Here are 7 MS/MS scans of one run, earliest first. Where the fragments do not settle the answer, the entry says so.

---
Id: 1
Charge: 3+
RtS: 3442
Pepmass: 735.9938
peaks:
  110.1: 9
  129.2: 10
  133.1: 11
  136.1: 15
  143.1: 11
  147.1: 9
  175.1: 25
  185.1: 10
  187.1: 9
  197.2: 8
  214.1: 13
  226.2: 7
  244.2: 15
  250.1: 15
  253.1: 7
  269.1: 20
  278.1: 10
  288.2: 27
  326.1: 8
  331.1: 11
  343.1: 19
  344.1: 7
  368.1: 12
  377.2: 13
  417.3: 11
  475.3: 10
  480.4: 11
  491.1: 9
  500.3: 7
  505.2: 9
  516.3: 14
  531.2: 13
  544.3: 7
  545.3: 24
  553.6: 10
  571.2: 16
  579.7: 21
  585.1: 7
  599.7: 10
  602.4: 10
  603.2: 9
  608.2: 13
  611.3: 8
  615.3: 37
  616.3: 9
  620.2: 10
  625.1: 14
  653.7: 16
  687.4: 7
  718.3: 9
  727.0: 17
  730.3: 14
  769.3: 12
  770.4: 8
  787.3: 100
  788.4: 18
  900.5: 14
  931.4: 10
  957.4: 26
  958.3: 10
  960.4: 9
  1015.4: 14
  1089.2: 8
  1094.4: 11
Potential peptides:
- MHVHDEN[-17.0265]NEC[+57.0215]GIGDVVEIR (prob. 0.35)
- MHVHDENN[-17.0265]EC[+57.0215]GIGDVVEIR (prob. 0.35)
The peaks do not settle the modification site.
Annotation (top candidate):
imm H	110.1
y1	175.1
b4^2+	253.1
b2	269.1
y2	288.2
b3	368.1
y3	417.3
b4	505.2
y4	516.3
b9^2+	545.3
y5	615.3
y5 13C	616.3
b5	620.2
b10^2+	625.1
b11^2+	653.7
y6	730.3
y7-H2O	769.3
y7	787.3
y7 13C	788.4
y8	900.5
y9	957.4
y9 13C	958.3

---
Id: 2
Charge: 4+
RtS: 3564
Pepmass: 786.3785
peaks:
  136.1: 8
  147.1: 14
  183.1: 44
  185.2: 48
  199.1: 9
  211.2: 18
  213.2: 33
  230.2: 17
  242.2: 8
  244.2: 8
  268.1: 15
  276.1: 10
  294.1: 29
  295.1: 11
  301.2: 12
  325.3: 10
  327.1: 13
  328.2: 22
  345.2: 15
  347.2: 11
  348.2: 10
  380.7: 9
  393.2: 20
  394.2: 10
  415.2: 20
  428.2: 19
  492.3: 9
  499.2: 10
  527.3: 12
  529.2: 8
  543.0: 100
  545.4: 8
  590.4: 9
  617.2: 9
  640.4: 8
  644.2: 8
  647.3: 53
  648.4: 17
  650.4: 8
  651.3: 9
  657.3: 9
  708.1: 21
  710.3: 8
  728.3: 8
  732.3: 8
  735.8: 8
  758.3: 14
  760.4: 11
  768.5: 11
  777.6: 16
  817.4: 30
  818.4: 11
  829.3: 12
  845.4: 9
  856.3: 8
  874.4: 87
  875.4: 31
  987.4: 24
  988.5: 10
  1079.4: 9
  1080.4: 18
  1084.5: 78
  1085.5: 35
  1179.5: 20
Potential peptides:
- IVDSNN[+0.9840]NAQQNNTQTQDTAPLGGLGNETVK (prob. 0.45)
- IVDSNNN[+0.9840]AQQNNTQTQDTAPLGGLGNETVK (prob. 0.25)
- IVDSN[+0.9840]NNAQQNNTQTQDTAPLGGLGNETVK (prob. 0.20)
The peaks do not settle the modification site.
Source protein: Uncharacterized protein (SPN3US_0022, G5DEB5)
Annotation (top candidate):
y1	147.1
a2	185.2
b2	213.2
b3	328.2
y3	347.2
y7^2+	380.7
b4	415.2
b5	529.2
y11^2+	543.0
y5	590.4
b6	644.2
y6	647.3
y6 13C	648.4
b7	758.3
y7	760.4
y8	817.4
y8 13C	818.4
b8	829.3
y9	874.4
y9 13C	875.4
y10	987.4
y10 13C	988.5
y11	1084.5

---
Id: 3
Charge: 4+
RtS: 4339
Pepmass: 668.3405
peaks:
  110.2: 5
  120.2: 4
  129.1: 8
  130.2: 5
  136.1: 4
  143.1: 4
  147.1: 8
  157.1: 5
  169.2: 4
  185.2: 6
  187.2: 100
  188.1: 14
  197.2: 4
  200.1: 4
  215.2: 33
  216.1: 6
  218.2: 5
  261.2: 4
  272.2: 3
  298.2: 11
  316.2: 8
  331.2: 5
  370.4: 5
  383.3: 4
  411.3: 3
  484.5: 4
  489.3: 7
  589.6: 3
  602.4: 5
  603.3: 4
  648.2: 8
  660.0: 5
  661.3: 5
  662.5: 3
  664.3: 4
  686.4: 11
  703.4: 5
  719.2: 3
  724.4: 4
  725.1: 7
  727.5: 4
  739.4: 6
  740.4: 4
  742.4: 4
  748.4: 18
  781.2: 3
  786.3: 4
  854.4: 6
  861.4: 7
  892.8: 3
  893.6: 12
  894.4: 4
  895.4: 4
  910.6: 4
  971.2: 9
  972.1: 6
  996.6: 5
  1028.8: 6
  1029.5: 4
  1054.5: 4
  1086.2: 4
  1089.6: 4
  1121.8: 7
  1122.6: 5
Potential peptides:
- TLTIADNGVGM[+15.9949]N[+0.9840]RDEVIDHLGTIAK (prob. 0.50)
- TLTIADN[+0.9840]GVGM[+15.9949]NRDEVIDHLGTIAK (prob. 0.35)
- TLTIADNGVGM[+15.9949]NR[+0.9840]DEVIDHLGTIAK (prob. 0.05)
The peaks do not settle the modification site.
Annotation (top candidate):
y1	147.1
a2	187.2
b2-H2O	197.2
y2-H2O	200.1
b2	215.2
y2	218.2
b3-H2O	298.2
b3	316.2
y3	331.2
b4-H2O	411.3
y5	489.3
y6	602.4
y19^3+	686.4
y7	739.4
y7 13C	740.4
y21^3+	748.4
y8	854.4
y16^2+	893.6
y18^2+	971.2
y20^2+	1086.2
b11	1089.6

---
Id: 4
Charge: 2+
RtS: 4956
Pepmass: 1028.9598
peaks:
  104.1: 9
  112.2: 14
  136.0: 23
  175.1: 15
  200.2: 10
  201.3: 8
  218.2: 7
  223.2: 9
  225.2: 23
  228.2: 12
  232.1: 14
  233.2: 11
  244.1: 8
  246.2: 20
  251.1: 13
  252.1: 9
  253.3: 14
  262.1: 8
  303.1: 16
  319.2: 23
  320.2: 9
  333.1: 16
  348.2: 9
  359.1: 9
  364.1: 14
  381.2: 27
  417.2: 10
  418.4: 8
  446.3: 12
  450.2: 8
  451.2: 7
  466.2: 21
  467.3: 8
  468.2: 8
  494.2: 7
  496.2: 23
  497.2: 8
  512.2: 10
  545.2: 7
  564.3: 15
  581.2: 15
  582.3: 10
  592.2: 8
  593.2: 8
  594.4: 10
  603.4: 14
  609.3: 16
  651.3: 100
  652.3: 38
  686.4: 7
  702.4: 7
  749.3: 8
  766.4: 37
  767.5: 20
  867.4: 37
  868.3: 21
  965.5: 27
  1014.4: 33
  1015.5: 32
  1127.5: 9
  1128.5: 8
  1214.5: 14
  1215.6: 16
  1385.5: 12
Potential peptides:
- YSMNISM[+15.9949]SLFTN[+0.9840]GQFSGR (prob. 0.90)
Calculated monoisotopic mass: 2055.9030 Da
Source protein: Putative major capsid protein (SPN3US_0075, G5DEG8)
Annotation:
imm M	104.1
y1	175.1
a2	223.2
y2	232.1
b2	251.1
y3	319.2
b3-H2O	364.1
y4	466.2
y4 13C	467.3
a4	468.2
b4	496.2
b4 13C	497.2
y10^2+	564.3
a5	581.2
b5-NH3	592.2
y5	594.4
b5	609.3
y6	651.3
y6 13C	652.3
y7-NH3	749.3
y7	766.4
y7 13C	767.5
y8	867.4
y8 13C	868.3
y9	1014.4
y10	1127.5
y10 13C	1128.5
y11	1214.5

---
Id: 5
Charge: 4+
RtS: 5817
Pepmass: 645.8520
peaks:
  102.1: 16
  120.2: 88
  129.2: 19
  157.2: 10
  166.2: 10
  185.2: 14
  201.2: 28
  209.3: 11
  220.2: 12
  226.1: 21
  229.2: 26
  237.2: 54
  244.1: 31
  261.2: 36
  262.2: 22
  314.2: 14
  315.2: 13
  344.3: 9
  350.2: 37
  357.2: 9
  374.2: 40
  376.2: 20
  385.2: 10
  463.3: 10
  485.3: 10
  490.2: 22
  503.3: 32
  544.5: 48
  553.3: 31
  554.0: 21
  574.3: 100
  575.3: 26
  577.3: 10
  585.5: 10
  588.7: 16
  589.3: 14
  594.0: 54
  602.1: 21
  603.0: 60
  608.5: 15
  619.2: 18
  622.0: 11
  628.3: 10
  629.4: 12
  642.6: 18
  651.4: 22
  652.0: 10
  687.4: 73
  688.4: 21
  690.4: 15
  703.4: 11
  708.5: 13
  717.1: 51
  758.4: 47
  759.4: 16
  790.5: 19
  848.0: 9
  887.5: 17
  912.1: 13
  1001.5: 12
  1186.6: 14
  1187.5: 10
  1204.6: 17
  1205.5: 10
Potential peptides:
- VHIINLEK[+57.0215]TVPMFNEALAELNK (prob. 0.70)
Annotation:
imm F	120.2
b2	237.2
y2-NH3	244.1
y2	261.2
y6^2+	344.3
b3	350.2
y3-NH3	357.2
y3	374.2
b4	463.3
y4	503.3
b9^2+	553.3
y5	574.3
y5 13C	575.3
b5	577.3
b10^2+	603.0
b11-H2O^2+	642.6
b11^2+	651.4
y6	687.4
y6 13C	688.4
b6	690.4
b12^2+	717.1
y7	758.4
y7 13C	759.4
b13^2+	790.5
b14^2+	848.0
y8	887.5
b15^2+	912.1
y9	1001.5
b10	1204.6
b10 13C	1205.5

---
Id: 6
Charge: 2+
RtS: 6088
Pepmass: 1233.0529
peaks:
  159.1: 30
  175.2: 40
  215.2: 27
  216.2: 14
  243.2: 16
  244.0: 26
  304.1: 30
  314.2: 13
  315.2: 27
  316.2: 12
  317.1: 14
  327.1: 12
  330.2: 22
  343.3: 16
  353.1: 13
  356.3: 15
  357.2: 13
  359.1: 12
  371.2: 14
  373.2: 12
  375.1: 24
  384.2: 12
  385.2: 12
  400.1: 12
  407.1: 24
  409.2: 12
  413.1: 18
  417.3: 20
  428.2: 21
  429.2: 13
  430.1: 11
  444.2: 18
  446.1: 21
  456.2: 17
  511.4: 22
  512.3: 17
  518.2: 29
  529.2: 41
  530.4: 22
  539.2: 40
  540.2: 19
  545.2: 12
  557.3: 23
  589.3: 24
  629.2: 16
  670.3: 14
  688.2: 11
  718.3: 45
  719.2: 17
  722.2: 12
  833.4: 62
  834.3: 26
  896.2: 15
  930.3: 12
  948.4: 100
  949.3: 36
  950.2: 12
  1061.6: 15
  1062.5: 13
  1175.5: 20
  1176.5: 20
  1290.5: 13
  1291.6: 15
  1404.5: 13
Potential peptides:
- ELAGWMC[+57.0215]DVLDNIN[+0.9840]DEATIER (prob. 0.90)
Calculated monoisotopic mass: 2464.0886 Da
Annotation:
imm W	159.1
y1	175.2
a2	215.2
b2	243.2
y2	304.1
b3	314.2
b4-H2O	353.1
b4	371.2
y3-NH3	400.1
y3	417.3
y4	518.2
a5	529.2
b5-H2O	539.2
b5-H2O 13C	540.2
b5	557.3
y5	589.3
b6-H2O	670.3
b6	688.2
y6	718.3
y6 13C	719.2
y7	833.4
y7 13C	834.3
y8-H2O	930.3
y8	948.4
y8 13C	949.3
y10 or b10	1175.5
b11 or y11	1290.5
b12	1404.5

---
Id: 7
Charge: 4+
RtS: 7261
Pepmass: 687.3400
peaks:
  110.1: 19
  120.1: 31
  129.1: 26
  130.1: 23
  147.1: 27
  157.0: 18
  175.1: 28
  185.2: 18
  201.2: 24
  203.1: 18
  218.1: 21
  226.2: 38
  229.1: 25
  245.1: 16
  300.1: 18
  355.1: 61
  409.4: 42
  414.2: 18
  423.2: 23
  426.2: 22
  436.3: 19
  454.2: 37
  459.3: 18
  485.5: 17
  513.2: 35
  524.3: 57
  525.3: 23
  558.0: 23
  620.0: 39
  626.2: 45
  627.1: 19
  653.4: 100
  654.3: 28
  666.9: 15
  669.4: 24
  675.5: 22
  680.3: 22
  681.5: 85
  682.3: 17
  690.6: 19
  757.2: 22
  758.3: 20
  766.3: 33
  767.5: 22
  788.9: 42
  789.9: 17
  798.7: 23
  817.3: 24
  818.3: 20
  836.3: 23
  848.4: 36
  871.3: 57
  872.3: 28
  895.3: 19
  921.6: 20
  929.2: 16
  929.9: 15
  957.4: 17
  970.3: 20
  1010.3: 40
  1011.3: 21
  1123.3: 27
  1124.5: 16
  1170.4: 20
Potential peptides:
- [+42.0106]-AHYVLMNVEAPQEVIDELETTFR (prob. 0.85)
Calculated monoisotopic mass: 2745.3320 Da
Annotation:
imm H	110.1
imm F	120.1
y1-H2O	157.0
y1	175.1
b3	414.2
y3	423.2
b7^2+	436.3
b4	513.2
y4	524.3
y4 13C	525.3
b5	626.2
b5 13C	627.1
y5	653.4
y5 13C	654.3
b6	757.2
y6	766.3
y13^2+	788.9
b7	871.3
b7 13C	872.3
y7	895.3
b8	970.3
y8	1010.3
y8 13C	1011.3
y9	1123.3
y9 13C	1124.5
b10	1170.4

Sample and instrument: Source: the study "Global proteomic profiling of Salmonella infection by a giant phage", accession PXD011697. Taxon: Salmonella phage SPN3US. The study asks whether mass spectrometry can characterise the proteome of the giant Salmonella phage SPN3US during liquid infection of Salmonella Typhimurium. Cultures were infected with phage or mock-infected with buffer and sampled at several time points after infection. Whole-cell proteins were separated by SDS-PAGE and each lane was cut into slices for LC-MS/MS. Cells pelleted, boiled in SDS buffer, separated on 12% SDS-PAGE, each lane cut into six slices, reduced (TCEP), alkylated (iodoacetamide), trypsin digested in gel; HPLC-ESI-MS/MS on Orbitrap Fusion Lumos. Cleaved with trypsin. Measurements were performed with Orbitrap Fusion Lumos as the instrument. Fragment masses are of low resolution, good to about 0.5 m/z.